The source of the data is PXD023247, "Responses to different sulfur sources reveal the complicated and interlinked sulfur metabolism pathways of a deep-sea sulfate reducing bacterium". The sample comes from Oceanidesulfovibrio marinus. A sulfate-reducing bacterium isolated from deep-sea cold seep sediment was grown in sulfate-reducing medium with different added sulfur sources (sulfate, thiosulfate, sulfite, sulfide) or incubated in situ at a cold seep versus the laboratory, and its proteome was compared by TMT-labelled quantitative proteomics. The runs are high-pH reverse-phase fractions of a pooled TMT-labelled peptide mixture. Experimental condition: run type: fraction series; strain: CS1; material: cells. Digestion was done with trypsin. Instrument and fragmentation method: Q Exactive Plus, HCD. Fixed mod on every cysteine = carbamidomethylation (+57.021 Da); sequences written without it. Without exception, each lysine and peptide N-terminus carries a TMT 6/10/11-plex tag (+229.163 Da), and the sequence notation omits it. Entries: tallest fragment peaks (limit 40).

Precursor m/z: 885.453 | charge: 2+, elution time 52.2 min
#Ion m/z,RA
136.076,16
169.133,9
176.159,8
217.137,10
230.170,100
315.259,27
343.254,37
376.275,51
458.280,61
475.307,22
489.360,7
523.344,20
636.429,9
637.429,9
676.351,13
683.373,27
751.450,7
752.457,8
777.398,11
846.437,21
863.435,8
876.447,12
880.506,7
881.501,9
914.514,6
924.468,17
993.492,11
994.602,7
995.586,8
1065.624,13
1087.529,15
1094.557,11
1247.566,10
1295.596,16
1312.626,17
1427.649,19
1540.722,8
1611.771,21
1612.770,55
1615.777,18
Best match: IDW[Dioxidation]TFYCFK
P(correct): 90%
Elemental formula: C79[13C]8H122N14[15N]2O21S
Calculated monoisotopic mass: 1768.8900 Da
Bonds covered: 8 of 8
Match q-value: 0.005
Taxon: Oceanidesulfovibrio marinus
Observed mass: 1768.891 Da
Order not shown by the fragments: none
Labelled peaks: 136.076: imm(Y) | 230.170: intact tag | 315.259: a1 | 343.254: b1 | 376.275: y1 | 458.280: b2 | 523.344: y2 | 676.351: b3 | 683.373: y3 | 777.398: b4 | 846.437: y4 | 876.447: precursor-H2O 2+ | 924.468: b5 | 1087.529: b6 | 1094.557: y6 | 1247.566: b7 | 1295.596: y7-NH3 | 1312.626: y7 | 1427.649: y8